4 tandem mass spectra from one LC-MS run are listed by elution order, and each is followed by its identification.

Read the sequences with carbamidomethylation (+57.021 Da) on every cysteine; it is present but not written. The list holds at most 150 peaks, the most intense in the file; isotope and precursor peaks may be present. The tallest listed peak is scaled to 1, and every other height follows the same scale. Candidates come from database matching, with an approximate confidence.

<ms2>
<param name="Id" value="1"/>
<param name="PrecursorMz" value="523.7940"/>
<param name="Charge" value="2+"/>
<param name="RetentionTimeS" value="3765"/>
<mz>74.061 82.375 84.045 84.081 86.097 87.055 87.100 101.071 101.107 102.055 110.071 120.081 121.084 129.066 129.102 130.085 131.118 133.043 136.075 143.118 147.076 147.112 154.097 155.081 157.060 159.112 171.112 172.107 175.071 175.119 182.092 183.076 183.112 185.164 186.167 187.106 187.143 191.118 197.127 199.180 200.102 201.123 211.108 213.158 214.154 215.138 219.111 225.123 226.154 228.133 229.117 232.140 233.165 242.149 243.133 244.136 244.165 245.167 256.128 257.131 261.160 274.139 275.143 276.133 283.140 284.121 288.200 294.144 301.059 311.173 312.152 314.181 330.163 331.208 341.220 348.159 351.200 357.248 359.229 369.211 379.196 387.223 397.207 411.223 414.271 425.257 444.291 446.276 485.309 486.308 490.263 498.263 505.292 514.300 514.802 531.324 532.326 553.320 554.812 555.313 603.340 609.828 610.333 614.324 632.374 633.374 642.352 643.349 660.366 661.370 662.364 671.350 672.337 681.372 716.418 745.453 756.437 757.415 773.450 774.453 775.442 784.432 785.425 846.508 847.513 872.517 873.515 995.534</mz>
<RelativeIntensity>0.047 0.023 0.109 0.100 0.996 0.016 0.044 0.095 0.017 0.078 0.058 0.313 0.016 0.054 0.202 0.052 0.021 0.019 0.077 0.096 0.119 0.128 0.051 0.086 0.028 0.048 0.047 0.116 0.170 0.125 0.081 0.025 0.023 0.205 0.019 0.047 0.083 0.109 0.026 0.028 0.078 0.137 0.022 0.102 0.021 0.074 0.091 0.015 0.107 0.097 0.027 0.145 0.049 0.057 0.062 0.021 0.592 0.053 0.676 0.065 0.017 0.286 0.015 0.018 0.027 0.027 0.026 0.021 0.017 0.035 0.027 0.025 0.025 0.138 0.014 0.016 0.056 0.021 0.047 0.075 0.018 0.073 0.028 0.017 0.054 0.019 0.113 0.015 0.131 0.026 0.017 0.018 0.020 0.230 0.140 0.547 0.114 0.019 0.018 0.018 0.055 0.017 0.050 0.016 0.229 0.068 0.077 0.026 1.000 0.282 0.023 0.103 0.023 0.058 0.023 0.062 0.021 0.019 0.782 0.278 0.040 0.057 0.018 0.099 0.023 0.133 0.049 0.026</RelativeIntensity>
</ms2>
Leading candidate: SSVIESLVGR 99%
Modified residues: none
Backbone bonds with an ion: 8 of 9
Order not fixed by the main ion series: none
Annotated peaks: 84.045 [E-H2O immonium], 86.097 [L/I immonium], 87.100 [L/I immonium 13C], 102.055 [E immonium], 147.076 [a2], 157.060 [b2-H2O], 159.112 [internal SV-CO], 175.071 [b2], 175.119 [y1], 183.112 [internal SL-H2O], 185.164 [internal VI-CO], 186.167 [internal VI-CO 13C], 187.106 [internal SV], 201.123 [internal SL], 213.158 [internal VI], 215.138 [internal IE-CO], 225.123 [internal IE-H2O], 232.140 [y2], 243.133 [internal IE], 244.136 [internal IE 13C], 256.128 [b3-H2O], 257.131 [b3-H2O 13C], 274.139 [b3], 275.143 [b3 13C], 312.152 [internal IES-H2O], 314.181 [y3-NH3], 330.163 [internal IES], 331.208 [y3], 359.229 [a4], 369.211 [b4-H2O], 387.223 [b4], 444.291 [y4], 514.300 [y5-NH3], 531.324 [y5], 532.326 [y5 13C], 642.352 [y6-H2O], 660.366 [y6], 661.370 [y6 13C], 773.450 [y7], 774.453 [y7 13C], 872.517 [y8], 873.515 [y8 13C]
Probable second peptide in the scan: QATLFAGLPK, charge 2, m/z 523.31; its peaks: 147.112 [y1], 200.102 [b2], 244.165 [y2], 357.248 [y3], 414.271 [y4], 485.309 [y5], 632.374 [y6], 846.508 [y8]

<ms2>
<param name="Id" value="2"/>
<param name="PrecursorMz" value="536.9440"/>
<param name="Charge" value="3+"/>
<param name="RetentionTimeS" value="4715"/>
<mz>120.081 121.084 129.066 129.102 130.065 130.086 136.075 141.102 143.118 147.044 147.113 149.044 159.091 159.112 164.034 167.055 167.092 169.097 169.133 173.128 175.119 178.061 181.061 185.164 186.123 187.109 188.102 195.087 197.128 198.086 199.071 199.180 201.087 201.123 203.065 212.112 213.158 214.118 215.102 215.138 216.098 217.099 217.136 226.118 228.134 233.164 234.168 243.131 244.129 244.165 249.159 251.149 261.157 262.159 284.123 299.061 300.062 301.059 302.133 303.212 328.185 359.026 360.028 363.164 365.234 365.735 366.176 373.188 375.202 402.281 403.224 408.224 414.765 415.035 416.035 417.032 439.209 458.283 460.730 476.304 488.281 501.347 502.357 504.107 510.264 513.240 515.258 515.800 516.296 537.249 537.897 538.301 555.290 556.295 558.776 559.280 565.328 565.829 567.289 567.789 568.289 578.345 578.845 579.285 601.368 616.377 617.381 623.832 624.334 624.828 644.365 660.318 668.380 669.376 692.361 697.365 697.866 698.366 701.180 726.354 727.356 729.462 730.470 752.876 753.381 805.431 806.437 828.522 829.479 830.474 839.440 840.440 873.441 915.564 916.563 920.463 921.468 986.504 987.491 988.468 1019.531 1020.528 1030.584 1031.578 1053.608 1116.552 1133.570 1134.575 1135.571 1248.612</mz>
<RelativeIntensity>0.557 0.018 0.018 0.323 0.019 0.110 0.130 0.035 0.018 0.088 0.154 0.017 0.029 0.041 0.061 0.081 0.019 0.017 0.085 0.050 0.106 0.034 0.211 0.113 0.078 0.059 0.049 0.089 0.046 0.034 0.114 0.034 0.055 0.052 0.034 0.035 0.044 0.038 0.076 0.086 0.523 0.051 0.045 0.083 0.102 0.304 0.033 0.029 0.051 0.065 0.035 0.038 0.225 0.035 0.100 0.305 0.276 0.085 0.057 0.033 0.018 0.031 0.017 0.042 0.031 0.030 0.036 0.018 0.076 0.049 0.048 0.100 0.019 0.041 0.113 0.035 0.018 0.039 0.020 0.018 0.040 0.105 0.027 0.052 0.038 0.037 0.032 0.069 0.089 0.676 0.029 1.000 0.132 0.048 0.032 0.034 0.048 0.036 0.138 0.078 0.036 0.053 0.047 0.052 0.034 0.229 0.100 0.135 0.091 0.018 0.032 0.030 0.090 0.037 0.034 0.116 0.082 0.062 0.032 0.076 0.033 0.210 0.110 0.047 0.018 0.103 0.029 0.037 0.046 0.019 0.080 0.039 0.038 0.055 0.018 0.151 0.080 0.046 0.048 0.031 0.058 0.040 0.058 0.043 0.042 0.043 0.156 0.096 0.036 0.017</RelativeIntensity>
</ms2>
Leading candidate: SQFLNVDHLFFNK 99%
Modified residues: none
Backbone bonds with an ion: 11 of 12
Order not fixed by the main ion series: S1-Q2
Annotated peaks: 120.081 [F immonium], 121.084 [F immonium 13C], 129.102 [y1-H2O], 130.086 [y1-NH3], 147.113 [y1], 188.102 [a2], 198.086 [b2-H2O], 199.071 [b2-NH3], 216.098 [b2], 217.099 [b2 13C], 244.129 [y2-NH3], 261.157 [y2], 262.159 [y2 13C], 363.164 [b3], 366.176 [internal DHL], 375.202 [internal FLN], 403.224 [y6++], 408.224 [y3], 460.730 [y7++], 510.264 [y8++], 555.290 [y4], 556.295 [y4 13C], 558.776 [y9-NH3++], 559.280 [y9-NH3++ 13C], 567.289 [y9++], 567.789 [y9++ 13C], 568.289 [y9++ 13C2], 623.832 [y10++], 624.334 [y10++ 13C], 668.380 [y5], 697.365 [y11++], 697.866 [y11++ 13C], 698.366 [y11++ 13C2], 752.876 [y12-NH3++], 753.381 [y12-NH3++ 13C], 805.431 [y6], 806.437 [y6 13C], 920.463 [y7], 921.468 [y7 13C], 1019.531 [y8], 1020.528 [y8 13C], 1116.552 [y9-NH3], 1133.570 [y9], 1134.575 [y9 13C], 1135.571 [y9 13C2]

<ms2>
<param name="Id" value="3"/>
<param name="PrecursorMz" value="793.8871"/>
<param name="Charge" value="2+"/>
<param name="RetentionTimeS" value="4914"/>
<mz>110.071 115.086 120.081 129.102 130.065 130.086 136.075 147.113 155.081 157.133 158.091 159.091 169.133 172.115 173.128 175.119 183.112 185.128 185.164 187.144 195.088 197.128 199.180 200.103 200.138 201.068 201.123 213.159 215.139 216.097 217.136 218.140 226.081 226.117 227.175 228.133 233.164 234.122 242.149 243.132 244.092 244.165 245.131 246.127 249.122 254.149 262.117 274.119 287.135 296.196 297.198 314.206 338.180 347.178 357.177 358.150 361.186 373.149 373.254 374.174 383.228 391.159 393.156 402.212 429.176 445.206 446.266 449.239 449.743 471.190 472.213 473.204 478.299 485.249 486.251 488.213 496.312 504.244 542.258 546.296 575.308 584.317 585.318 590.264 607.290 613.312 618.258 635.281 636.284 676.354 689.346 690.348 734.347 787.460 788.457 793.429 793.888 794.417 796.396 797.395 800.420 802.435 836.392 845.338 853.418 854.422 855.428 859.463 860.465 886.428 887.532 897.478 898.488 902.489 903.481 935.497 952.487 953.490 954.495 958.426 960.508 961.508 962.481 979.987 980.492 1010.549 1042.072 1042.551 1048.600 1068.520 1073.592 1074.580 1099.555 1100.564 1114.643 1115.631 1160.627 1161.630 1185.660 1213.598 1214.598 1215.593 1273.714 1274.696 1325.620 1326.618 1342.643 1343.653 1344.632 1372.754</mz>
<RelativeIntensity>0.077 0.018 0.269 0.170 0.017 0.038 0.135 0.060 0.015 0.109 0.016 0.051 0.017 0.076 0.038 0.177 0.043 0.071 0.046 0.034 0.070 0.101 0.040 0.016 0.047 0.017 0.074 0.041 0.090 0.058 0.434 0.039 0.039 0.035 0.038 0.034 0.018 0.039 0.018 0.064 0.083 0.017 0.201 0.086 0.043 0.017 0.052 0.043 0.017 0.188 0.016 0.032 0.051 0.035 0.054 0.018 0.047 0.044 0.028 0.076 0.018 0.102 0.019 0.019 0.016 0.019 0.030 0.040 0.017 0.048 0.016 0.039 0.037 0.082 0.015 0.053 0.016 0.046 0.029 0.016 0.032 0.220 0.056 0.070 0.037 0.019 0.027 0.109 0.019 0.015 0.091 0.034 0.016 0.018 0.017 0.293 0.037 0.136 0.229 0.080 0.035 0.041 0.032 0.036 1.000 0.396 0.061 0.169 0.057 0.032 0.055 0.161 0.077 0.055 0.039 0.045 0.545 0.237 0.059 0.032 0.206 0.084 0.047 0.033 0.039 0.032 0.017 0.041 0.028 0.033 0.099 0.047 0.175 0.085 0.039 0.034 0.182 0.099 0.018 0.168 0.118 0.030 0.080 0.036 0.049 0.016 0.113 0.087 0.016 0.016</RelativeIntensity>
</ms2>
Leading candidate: MLENFVGPDVFYR 99%
Modified residues: none
Backbone bonds with an ion: 10 of 12
Order not fixed by the main ion series: M1-L2, P8-D9
Annotated peaks: 120.081 [F immonium], 136.075 [Y immonium], 155.081 [internal GP], 158.091 [y1-NH3], 175.119 [y1], 215.139 [internal LE-CO], 216.097 [internal EN-CO], 217.136 [a2], 218.140 [a2 13C], 226.081 [internal EN-H2O], 234.122 [internal NF-CO], 243.132 [internal LE], 244.092 [internal EN], 245.131 [b2], 254.149 [internal VGP], 262.117 [internal NF], 338.180 [y2], 357.177 [internal LEN], 361.186 [internal NFV], 373.149 [internal ENF-H2O], 374.174 [b3], 391.159 [internal ENF], 471.190 [b4-NH3], 485.249 [y3], 486.251 [y3 13C], 488.213 [b4], 504.244 [internal LENF], 584.317 [y4], 585.318 [y4 13C], 607.290 [a5], 618.258 [b5-NH3], 635.281 [b5], 636.284 [b5 13C], 734.347 [b6], 793.888 [parent++], 796.396 [y6], 797.395 [y6 13C], 836.392 [y7-NH3], 853.418 [y7], 854.422 [y7 13C], 855.428 [y7 13C2], 952.487 [y8], 953.490 [y8 13C], 954.495 [y8 13C2], 1099.555 [y9], 1100.564 [y9 13C], 1213.598 [y10], 1214.598 [y10 13C], 1215.593 [y10 13C2], 1325.620 [y11-NH3], 1326.618 [y11-NH3 13C], 1342.643 [y11], 1343.653 [y11 13C]

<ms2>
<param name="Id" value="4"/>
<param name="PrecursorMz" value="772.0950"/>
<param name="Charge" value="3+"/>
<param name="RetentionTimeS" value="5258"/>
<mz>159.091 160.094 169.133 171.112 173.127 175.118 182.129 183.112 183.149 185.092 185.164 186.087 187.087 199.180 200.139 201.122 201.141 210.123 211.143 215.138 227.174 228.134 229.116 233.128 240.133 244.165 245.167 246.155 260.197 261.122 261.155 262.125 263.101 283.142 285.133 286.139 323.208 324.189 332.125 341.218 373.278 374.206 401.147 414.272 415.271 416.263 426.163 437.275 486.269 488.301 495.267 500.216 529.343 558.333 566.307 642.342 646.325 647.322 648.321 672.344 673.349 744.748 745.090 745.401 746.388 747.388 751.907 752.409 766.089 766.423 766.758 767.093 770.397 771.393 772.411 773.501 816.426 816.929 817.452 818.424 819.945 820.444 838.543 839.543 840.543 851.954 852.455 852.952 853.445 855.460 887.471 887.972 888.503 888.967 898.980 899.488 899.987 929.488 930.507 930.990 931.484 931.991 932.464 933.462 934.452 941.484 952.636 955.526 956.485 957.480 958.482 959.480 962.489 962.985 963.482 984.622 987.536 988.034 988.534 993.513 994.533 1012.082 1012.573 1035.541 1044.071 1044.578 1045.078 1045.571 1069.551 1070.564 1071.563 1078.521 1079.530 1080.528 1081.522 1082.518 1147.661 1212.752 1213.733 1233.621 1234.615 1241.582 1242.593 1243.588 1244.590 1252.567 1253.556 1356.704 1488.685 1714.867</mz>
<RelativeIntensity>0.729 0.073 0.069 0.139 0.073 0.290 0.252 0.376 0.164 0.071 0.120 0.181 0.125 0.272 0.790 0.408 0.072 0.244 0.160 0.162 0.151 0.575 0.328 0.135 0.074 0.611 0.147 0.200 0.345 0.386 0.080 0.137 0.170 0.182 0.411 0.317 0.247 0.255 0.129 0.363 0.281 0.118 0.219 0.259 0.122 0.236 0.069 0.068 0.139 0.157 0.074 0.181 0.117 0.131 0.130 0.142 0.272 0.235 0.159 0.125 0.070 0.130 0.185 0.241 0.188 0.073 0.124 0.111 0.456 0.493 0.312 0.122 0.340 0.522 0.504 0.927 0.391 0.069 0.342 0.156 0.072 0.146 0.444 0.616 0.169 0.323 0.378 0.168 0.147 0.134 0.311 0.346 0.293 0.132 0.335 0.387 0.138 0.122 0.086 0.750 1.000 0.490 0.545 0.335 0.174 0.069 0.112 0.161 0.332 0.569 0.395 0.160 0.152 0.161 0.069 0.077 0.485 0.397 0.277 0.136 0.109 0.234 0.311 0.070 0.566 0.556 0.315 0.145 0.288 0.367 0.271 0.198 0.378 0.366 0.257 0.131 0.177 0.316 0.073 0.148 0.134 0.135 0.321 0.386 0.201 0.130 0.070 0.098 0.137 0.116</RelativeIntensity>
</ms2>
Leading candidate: QVLLSAAEAAEM[+15.9949]ILRVDDILK 99%
Modified residues: oxidation on M12
Backbone bonds with an ion: 10 of 20
Order not fixed by the main ion series: Q1-V2, A9-D17, L20-K21
Annotated peaks: 200.139 [a2], 201.141 [a2 13C], 210.123 [b2-H2O], 228.134 [b2], 260.197 [y2], 323.208 [b3-H2O], 324.189 [b3-NH3], 341.218 [b3], 373.278 [y3], 437.275 [b4-NH3], 488.301 [y4], 751.907 [y13++], 752.409 [y13++ 13C], 766.089 [parent-H2O+++], 766.423 [parent-H2O+++ 13C], 766.758 [parent-H2O+++ 13C2], 767.093 [parent-H2O+++ 13C3], 816.426 [y14++], 816.929 [y14++ 13C], 851.954 [y15++], 852.455 [y15++ 13C], 852.952 [y15++ 13C2], 887.471 [y16++], 887.972 [y16++ 13C], 930.990 [y17++], 931.484 [y17++ 13C], 931.991 [y17++ 13C2], 955.526 [y18-CH4SO++], 962.489 [b18-H2O++], 962.985 [b18-H2O++ 13C], 963.482 [b18-H2O++ 13C2], 987.536 [y18++], 988.034 [y18++ 13C], 988.534 [y18++ 13C2], 1044.071 [y19++], 1044.578 [y19++ 13C], 1045.078 [y19++ 13C2], 1045.571 [y19++ 13C3]
Probable second peptide in the scan: FHPIFQWLYFDAVECLPK, charge 3, m/z 770.72; its peaks: 244.165 [y2], 285.133 [b2], 495.267 [b4], 642.342 [b5], 646.325 [y5], 770.397 [b6], 1078.521 [y9], 1241.582 [y10]

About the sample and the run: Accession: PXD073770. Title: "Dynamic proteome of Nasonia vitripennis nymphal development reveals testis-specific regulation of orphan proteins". Source organism: Nasonia vitripennis. Protein digestion was performed with trypsin. MS instrument: Q Exactive HF.